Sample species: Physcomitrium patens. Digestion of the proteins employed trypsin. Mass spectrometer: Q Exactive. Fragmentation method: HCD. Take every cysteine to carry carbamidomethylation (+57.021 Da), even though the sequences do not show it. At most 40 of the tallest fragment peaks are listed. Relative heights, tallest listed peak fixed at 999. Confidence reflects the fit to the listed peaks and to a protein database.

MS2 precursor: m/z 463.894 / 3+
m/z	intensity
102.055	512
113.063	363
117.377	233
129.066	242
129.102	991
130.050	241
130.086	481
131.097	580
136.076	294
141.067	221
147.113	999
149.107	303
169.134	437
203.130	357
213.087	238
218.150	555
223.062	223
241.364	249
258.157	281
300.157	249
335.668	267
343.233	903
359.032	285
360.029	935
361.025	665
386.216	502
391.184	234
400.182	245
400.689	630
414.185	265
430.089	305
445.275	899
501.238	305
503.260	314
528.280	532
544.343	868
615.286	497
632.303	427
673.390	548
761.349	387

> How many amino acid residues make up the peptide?
It contains 13 residues.

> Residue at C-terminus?
K, lysine.

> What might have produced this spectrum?
KAEAAGTEECPVK (prob. 99%)

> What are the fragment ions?
y1+ 147.113; y1-H2O+ 129.102; y3+ 343.233; b6+ 528.280; E immonium 102.055; y5-NH3+ 615.286; y1-NH3+ 130.086; y5+ 632.303; y6+ 761.349; y4+ 503.260
Probably mixed in: RTQDGGTEVVQAK, 3+, precursor 463.58. Ions: y2+ 218.150; b2+ 258.157; b3+ 386.216; y4+ 445.275; b4+ 501.238; y5+ 544.343; y6+ 673.390